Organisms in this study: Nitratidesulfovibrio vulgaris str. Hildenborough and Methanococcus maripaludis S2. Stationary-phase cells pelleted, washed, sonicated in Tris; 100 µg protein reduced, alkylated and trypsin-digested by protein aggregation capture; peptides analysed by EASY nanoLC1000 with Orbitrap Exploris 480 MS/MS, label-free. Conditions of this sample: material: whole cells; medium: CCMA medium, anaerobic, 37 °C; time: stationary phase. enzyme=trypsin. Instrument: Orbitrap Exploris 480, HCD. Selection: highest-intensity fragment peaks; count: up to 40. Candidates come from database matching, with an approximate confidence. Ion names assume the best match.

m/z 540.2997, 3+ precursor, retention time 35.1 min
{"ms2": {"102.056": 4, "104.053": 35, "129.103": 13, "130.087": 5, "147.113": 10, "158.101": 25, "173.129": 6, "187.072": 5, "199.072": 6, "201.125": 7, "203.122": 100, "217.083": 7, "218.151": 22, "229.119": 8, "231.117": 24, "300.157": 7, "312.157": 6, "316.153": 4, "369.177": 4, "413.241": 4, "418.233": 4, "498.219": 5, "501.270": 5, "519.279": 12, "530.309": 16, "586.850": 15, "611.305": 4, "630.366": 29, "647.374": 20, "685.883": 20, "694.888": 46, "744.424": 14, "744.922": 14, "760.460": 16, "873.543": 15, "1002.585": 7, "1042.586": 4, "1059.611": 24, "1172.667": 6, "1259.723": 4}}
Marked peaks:
147.113: y1
218.151: y2
418.233: y4
519.279: y5
647.374: y6
760.460: y7
873.543: y8
1002.585: y9
1059.611: y10
530.309: y10^2
586.850: y11^2
1259.723: y12
630.366: y12^2
694.888: y13^2
744.424: y14^2
231.117: b2
129.103: y1-H2O
130.087: y1-NH3
201.125: y2-NH3
501.270: y5-H2O
1042.586: y10-NH3
685.883: y13-H2O^2
203.122: a2
187.072: internal GE
199.072: internal ES-H2O
217.083: internal ES
229.119: internal VE
300.157: internal LGE
316.153: internal VES
413.241: internal LGEL
102.056: immonium E
104.053: immonium M
744.922: y14^2 isotope
Suggested sequence: MVESLGELIKTAEAK
Certainty: very strong, 99%
Monoisotopic mass: 1617.8648 Da
Mass error: +7.7 ppm
Explained intensity: 91%
Backbone bonds with an ion: 13 of 14
From protein: Methyl-accepting chemotaxis protein (DVU_1857, Q72AY3)
Location: 363-377
Protein's organism: Nitratidesulfovibrio vulgaris
Neutral mass: 1617.877 Da
Order taken from the database: A12-E13